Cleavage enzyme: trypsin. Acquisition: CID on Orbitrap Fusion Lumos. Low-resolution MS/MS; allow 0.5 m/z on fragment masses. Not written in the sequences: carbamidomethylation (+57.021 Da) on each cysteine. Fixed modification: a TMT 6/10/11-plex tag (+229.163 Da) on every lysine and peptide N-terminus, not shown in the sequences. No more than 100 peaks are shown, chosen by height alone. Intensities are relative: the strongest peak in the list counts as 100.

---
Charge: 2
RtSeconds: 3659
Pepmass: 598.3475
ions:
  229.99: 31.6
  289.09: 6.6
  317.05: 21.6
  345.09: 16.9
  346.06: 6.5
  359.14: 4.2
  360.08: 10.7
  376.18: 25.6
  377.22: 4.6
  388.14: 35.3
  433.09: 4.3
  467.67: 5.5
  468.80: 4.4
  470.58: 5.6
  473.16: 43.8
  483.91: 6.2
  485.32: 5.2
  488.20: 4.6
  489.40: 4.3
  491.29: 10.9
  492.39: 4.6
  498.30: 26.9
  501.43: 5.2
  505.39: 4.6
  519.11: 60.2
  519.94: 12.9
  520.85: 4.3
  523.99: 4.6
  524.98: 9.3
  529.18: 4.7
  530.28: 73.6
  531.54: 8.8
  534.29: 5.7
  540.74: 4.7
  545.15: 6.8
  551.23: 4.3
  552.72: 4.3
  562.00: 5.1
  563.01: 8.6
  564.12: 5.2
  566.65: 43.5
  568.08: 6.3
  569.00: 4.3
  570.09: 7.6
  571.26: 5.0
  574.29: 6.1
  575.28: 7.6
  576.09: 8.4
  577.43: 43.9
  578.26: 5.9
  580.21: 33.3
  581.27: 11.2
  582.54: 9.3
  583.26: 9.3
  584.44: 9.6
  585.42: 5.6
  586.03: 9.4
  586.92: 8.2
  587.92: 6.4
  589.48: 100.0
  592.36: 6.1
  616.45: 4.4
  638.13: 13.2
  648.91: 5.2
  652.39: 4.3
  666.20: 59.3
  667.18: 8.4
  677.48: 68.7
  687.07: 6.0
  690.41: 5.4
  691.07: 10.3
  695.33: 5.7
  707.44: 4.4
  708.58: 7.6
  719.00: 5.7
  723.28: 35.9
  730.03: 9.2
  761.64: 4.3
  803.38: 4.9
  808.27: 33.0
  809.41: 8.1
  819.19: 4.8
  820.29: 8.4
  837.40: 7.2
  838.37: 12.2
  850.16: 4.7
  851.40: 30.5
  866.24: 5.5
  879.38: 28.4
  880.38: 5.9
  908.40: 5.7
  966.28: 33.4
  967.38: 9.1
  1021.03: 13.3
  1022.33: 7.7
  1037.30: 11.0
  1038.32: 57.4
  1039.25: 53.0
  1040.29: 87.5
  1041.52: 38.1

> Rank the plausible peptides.
SAMFGPK (high, 99%)

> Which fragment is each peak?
[(289.09, "a1"), (317.05, "b1"), (359.14, "y1-NH3"), (360.08, "a2"), (376.18, "y1"), (377.22, "y1 isotope"), (388.14, "b2"), (473.16, "y2"), (491.29, "a3"), (519.11, "b3"), (519.94, "b3 isotope"), (530.28, "y3"), (589.48, "precursor-H2O 2+"), (666.20, "b4"), (667.18, "b4 isotope"), (677.48, "y4"), (723.28, "b5"), (808.27, "y5"), (809.41, "y5 isotope"), (820.29, "b6"), (879.38, "y6"), (880.38, "y6 isotope")]

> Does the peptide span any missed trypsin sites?
Zero missed sites.